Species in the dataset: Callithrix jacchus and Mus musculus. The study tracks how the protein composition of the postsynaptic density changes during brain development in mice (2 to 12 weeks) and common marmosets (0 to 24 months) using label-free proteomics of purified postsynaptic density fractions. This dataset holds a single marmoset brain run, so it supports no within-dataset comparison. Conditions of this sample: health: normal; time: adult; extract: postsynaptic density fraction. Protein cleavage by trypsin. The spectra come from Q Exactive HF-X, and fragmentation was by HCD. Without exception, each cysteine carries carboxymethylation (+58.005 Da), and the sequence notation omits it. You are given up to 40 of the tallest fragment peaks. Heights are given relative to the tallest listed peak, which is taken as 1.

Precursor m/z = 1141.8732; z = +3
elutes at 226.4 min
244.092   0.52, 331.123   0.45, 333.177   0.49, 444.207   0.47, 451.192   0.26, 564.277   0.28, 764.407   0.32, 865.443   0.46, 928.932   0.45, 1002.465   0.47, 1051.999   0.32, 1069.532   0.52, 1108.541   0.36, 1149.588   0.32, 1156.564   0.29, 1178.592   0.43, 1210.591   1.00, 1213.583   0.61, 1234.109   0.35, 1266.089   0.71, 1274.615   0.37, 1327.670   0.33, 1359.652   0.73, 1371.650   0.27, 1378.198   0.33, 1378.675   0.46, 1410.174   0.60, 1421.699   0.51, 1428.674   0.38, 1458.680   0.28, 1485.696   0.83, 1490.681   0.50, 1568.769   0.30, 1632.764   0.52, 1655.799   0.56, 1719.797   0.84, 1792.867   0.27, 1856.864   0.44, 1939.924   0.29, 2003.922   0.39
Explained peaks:
451.192,y3 +M[Oxidation]ER
564.277,y4 +L
865.443,y7 +TSL
1069.532,y9 +GF
1156.564,y10 +S
1213.583,y11 +G
1371.650,y13 +GT
1428.674,y14 +G
1485.696,y15 +G
1632.764,y16 +F
1719.797,y17 +S
1856.864,y18 +H
928.932,y18^2+
2003.922,y19 +F
1002.465,y19^2+
1051.999,y20^2+ +V
1108.541,y21^2+ +L
1210.591,y23^2+ +GF
1274.615,y24^2+ +Q
444.207,b4
1149.588,y11-64
1421.699,y15-64
1568.769,y16-64
1655.799,y17-64
1792.867,y18-64
1939.924,y19-64
1178.592,y23-64^2+
244.092,int. DQ
331.123,int. SDQ
Likeliest peptide: LSDQCTGLQGFLVFHSFGGGTGSGFTSLLM[Oxidation]ER
Conf.: 0.99
Modifications: oxidation on M30
Calculated monoisotopic mass: 3422.5911 Da
Precursor mass error: +1.9 ppm
Explained intensity: 72%
Bonds covered: 18 of 31
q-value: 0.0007
Measured neutral mass: 3422.598 Da
Order not fixed by the main ion series: L1-Q4, C5-L8, G10-F11, G20-T21, G24-F25, T26-L28, M30-R32